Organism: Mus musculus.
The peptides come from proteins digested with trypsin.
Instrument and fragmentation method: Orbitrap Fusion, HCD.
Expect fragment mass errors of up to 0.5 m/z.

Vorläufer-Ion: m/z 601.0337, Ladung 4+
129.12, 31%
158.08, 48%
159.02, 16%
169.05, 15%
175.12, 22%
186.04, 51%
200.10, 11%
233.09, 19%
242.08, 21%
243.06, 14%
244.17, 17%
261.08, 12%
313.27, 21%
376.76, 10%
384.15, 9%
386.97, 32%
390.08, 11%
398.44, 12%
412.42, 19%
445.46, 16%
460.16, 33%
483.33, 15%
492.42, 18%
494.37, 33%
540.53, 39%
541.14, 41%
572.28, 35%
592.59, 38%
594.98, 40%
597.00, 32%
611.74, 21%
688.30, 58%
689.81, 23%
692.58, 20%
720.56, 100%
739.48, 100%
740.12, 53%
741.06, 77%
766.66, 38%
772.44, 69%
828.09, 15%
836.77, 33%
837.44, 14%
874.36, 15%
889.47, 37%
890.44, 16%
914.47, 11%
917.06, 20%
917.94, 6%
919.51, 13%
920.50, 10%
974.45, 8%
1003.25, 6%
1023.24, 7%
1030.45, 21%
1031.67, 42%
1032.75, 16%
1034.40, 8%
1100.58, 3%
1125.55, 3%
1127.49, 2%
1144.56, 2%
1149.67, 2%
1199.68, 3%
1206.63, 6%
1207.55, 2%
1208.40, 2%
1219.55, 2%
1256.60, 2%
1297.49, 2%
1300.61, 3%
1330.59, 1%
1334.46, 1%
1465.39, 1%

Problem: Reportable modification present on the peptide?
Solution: Negative.

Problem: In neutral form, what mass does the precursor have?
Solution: 2400.106 Da, from (m/z − 1.00728) × 4.

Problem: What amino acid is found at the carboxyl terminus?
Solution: Arginine, written R.

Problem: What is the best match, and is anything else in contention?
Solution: NAGPGGDGGNRGGKGDDFPWWKR
Conf.: 99%

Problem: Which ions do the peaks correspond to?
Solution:
- 158.08: a2
- 169.05: b2-NH3
- 175.12: y1
- 186.04: b2
- 386.97: y5++
- 460.16: y6++
- 592.59: y15+++
- 611.74: y16+++
- 688.30: y19+++
- 720.56: y20+++
- 739.48: y21+++
- 772.44: y5
- 917.06: y16++
- 919.51: y6
- 974.45: y17++
- 1003.25: y18++
- 1031.67: y19++
- 1034.40: y7
- 1149.67: y8
- 1206.63: y9
- 1207.55: y9 M+1

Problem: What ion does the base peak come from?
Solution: The signal at m/z 739.48 corresponds to y21+++, namely the last 21 residues (GPGGDGGNRGGKGDDFPWWKR), charge 3+.

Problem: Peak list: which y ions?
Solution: y1, y5, y6, y7, y8, y9, y15, y16, y17, y18, y19, y20 and y21.

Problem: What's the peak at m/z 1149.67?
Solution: m/z 1149.67: y8, the last 8 residues (DDFPWWKR), charge 1+.

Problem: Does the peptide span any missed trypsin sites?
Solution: 3 in total, after R11, K14 and K22.